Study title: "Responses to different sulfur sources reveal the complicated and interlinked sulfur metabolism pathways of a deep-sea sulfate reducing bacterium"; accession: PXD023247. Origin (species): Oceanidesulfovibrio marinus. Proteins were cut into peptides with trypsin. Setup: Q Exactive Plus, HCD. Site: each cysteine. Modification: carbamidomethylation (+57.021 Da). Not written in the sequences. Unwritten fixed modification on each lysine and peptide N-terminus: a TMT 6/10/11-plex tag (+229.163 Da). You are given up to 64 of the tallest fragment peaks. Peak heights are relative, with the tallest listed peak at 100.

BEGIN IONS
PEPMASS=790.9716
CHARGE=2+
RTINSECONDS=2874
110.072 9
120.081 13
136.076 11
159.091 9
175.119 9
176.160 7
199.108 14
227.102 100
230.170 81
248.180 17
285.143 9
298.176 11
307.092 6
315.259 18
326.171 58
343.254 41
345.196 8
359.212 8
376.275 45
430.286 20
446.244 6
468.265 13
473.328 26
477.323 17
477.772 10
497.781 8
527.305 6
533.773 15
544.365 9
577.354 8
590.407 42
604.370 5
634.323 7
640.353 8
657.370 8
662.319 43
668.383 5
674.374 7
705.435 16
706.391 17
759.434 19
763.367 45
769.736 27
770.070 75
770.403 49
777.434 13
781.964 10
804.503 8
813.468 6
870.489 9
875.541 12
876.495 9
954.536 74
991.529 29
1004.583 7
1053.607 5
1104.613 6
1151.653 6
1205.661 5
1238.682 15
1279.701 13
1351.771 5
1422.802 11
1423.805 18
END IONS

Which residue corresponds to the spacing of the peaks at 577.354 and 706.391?
Gap 129.037: glutamate (E), residue mass 129.043.

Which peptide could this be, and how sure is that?
LSFEAVDLTK
Reliability: 0.99

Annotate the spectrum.
230.170  whole tag
376.275  y1+
590.407  y3+
343.254  b1+
991.529  b7+
430.286  b2+
315.259  a1+
477.323  y2+
706.391  b4+
705.435  y4+
1238.682  y9+
777.434  b5+
120.081  imm(F)
875.541  y6+
781.964  p-H2O++
876.495  b6+
804.503  y5+
577.354  b3+
1004.583  y7+
1104.613  b8+
1151.653  y8+
1205.661  b9+